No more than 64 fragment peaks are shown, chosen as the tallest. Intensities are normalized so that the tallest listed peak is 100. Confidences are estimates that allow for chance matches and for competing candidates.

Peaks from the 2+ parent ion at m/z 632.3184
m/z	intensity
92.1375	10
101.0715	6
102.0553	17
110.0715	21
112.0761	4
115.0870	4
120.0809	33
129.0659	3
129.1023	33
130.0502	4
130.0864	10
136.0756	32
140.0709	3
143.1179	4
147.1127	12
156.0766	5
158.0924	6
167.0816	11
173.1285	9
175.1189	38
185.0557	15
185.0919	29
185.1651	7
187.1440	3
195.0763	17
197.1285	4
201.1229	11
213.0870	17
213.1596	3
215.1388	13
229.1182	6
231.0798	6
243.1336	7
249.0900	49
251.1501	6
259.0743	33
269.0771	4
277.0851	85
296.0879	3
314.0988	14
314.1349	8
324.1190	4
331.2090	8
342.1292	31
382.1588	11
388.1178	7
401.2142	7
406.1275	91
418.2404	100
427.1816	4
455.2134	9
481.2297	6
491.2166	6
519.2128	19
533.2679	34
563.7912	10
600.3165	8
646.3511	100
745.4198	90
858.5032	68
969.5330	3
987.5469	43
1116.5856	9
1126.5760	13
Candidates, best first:
#1 M[Oxidation]EELVLDSGVR (99%)
Mods: oxidation on M1; Share of listed intensity explained: 72%; Bonds covered: 9 of 10; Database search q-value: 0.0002; Measured neutral mass: 1262.622 Da; Order taken from the database: G9-V10
Assigned peaks: 102.0553 Imm-E | 158.0924 y1-NH3 | 175.1189 y1 | 185.1651 int(LV-CO) | 201.1229 int(LD-CO) | 213.0870 b2-CH4SO | 213.1596 int(LV) | 215.1388 int(EL-CO) | 229.1182 int(LD) | 243.1336 int(EL) | 249.0900 a2 | 259.0743 b2-H2O | 277.0851 b2 | 331.2090 y3 | 342.1292 b3-CH4SO | 388.1178 b3-H2O | 401.2142 y4-NH3 | 406.1275 b3 | 418.2404 y4 | 455.2134 b4-CH4SO | 491.2166 a4 | 519.2128 b4 | 533.2679 y5 | 600.3165 precursor-CH4SO²⁺ | 646.3511 y6 | 745.4198 y7 | 858.5032 y8 | 969.5330 y9-H2O | 987.5469 y9 | 1116.5856 y10

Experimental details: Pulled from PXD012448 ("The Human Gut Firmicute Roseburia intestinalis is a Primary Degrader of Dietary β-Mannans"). Origin (species): Roseburia intestinalis L1-82. The sample: strain: L1-82; genome: PRJNA30005; medium: YCFA with 0.5% acetylated galactoglucomannan; time: mid-exponential phase. Digestion enzyme: trypsin. Spectra from Q Exactive, fragmentation method HCD.